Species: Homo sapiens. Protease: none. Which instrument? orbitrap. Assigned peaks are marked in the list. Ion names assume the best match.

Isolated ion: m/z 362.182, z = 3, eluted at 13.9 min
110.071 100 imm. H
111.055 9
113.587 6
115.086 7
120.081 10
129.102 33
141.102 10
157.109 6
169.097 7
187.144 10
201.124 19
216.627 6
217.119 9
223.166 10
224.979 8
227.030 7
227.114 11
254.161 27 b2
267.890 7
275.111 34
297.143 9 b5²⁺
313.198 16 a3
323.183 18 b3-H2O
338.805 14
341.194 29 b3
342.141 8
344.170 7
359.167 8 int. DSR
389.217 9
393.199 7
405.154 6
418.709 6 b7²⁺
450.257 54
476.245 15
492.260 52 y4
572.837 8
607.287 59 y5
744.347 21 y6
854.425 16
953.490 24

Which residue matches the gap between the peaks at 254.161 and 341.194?
The gap amounts to 87.033; the matching residue is serine (S) at residue mass 87.032.

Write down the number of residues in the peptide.
Peptide length = 9 residues.

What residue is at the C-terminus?
Methionine (M)

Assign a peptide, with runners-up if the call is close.
RPSHDSRVM
Assignment confidence: confident